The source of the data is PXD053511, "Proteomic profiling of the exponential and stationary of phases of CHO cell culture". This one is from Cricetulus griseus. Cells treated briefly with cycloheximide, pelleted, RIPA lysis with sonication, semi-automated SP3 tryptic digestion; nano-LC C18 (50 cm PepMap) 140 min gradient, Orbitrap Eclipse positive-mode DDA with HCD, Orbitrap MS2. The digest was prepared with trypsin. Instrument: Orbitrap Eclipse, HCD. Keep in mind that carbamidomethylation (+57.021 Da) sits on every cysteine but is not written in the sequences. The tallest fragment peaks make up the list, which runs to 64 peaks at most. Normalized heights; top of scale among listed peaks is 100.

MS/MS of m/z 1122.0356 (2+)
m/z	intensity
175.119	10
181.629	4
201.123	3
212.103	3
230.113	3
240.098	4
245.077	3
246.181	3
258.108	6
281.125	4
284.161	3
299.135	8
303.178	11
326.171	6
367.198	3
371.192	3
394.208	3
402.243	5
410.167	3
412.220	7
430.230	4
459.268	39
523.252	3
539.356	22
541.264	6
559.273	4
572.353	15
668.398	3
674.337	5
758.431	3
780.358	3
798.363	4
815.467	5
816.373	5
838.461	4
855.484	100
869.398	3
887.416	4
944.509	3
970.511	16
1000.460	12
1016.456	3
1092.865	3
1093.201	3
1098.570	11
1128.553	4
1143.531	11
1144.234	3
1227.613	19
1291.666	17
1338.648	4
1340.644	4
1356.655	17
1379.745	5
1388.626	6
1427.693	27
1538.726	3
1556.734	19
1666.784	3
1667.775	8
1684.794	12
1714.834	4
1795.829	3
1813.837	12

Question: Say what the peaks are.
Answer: y1 = 175.119; y2 = 303.178; y3 = 402.243; y4 = 459.268; y5 = 572.353; y6 = 758.431; y7 = 855.484; y8 = 970.511; y9 = 1098.570; y10 = 1227.613; y11 = 1356.655; y12 = 1427.693; y13 = 1556.734; y14 = 1684.794; y15 = 1813.837; b3 = 230.113; b5 = 430.230; b6 = 559.273; b8 = 816.373; b9 = 887.416; b10 = 1016.456; y7-NH3 = 838.461; y11-H2O = 1338.648; y13-H2O = 1538.726; y14-H2O = 1666.784; y14-NH3 = 1667.775; y15-H2O = 1795.829; b3-H2O = 212.103; b4-H2O = 299.135; b5-H2O = 412.220; b6-H2O = 541.264; b8-H2O = 798.363; b9-H2O = 869.398; int(SL) = 201.123; int(EQ-H2O) = 240.098; int(EQ) = 258.108; int(LEQ) = 371.192

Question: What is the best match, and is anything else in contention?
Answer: GATSLEQEAEEQDPWLGVQR [confident]

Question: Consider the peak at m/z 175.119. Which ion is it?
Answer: The peak at m/z 175.119 comes from y1, that is, the last residue (R), charge 1+.

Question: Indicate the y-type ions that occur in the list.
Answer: y1, y2, y3, y4, y5, y6, y7, y8, y9, y10, y11, y12, y13, y14 and y15.

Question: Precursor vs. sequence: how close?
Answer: By calculation the m/z is 1122.0324, which means an error of +2.9 ppm.

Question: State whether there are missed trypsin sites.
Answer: The peptide contains none.